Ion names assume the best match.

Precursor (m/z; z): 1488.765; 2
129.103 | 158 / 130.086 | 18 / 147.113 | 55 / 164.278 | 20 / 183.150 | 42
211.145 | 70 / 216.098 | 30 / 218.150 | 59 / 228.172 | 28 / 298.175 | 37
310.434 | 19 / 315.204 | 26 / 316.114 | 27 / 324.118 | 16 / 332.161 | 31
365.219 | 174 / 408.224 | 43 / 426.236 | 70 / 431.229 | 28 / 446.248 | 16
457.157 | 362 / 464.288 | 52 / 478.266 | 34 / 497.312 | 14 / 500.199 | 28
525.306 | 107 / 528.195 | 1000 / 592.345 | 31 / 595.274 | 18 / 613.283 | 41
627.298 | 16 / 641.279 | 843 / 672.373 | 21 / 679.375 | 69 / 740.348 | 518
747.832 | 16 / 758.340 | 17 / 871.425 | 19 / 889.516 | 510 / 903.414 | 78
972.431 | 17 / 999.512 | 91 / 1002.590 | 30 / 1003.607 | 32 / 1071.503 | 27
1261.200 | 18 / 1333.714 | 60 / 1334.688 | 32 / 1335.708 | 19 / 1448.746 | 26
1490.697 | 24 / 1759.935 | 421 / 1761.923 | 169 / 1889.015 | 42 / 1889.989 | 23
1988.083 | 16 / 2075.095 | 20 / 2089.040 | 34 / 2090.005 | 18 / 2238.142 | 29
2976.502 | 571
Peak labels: 147.113: y1, 218.150: y2, 365.219: y3, 464.288: y4, 592.345: y5, 679.375: y6, 889.516: y8, 1333.714: y12, 1448.746: y13, 1759.935: y16, 457.157: b4, 528.195: b5, 641.279: b6, 740.348: b7, 903.414: b8, 129.103: y1-H2O, 130.086: y1-NH3, 324.118: b3-H2O, 972.431: b9-H2O, 1071.503: b10-H2O, 500.199: a5, 613.283: a6, 183.150: internal PL-CO, 211.145: internal PL, 216.098: internal SQ, 228.172: internal VK, 298.175: internal PLS, 315.204: internal SVK, 316.114: internal EDA, 426.236: internal PLSQ, 478.266: internal YSVK, 525.306: internal PLSQV, 627.298: internal PLTDAE, 672.373: internal PLSQVF
Best match: (-17.03)-QTEDAIVYSVKPLTDAEMLPLSQVFAK
Conf.: very strong, 99%
Modified residues: cyclisation to pyroglutamate on the N-terminus
Chemical formula: C135H214N30O43S
Monoisotopic mass: 2975.5202 Da
Matched intensity: 78%
Protein: ATP synthase subunit delta (atpH, P37811)
Protein positions: 105-131
Taxon: Bacillus subtilis
Neutral mass: 2975.515 Da

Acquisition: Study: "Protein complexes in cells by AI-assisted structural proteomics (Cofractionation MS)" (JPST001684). The analysed material came from Bacillus subtilis subsp. subtilis str. 168. The sample: strain: 168. The proteins had been digested by trypsin. Spectra from Q Exactive.